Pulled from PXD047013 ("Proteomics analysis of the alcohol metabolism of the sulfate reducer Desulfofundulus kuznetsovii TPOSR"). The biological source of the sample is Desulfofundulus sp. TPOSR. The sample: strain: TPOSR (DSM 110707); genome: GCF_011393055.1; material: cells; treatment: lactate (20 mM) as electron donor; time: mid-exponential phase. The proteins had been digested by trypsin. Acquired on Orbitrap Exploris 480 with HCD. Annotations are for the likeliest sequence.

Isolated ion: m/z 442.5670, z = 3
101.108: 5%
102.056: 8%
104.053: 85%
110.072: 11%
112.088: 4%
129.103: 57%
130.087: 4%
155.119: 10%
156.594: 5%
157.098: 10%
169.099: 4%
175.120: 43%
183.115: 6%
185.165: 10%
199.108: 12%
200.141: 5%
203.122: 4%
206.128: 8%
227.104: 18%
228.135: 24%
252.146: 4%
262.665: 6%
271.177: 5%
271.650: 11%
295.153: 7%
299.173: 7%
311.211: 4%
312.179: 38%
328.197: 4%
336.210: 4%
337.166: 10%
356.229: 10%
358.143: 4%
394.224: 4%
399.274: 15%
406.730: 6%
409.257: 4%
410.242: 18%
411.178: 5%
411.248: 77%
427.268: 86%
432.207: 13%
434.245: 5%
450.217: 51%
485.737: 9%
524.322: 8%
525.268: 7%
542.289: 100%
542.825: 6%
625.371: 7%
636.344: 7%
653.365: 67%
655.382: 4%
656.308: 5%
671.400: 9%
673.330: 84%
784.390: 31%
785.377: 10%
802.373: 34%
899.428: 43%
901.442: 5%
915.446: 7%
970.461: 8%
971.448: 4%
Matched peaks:
175.120 → y1 +R
312.179 → y2 +H
156.594 → y2^2+
411.248 → y3 +V
206.128 → y3^2+
542.289 → y4 +M
271.650 → y4^2+
673.330 → y5 +M
337.166 → y5^2+
802.373 → y6 +E
899.428 → y7 +P
450.217 → y7^2+
970.461 → y8 +A
485.737 → y8^2+
200.141 → b2 +KA
356.229 → b4 +GV
427.268 → b5 +A
524.322 → b6 +P
262.665 → b6^2+
653.365 → b7 +E
915.446 → b9 +MM
295.153 → y2-17
394.224 → y3-17
525.268 → y4-17
656.308 → y5-17
183.115 → b2-17
409.257 → b5-18
410.242 → b5-17
636.344 → b7-17
101.108 → a1
399.274 → a5
625.371 → a7
129.103 → int GV-28
157.098 → int GV
169.099 → int AP
199.108 → int PE-28
227.104 → int PE
228.135 → int AGV
299.173 → int AGVA
358.143 → int PEM
102.056 → immonium E
104.053 → immonium M
110.072 → immonium H
112.088 → immonium R-17
Proposed peptide: KAGVAPEMMVHR 99%
Molecular formula: C56H96N18O15S2
Matched intensity: 88%
Bonds covered: 9 of 11
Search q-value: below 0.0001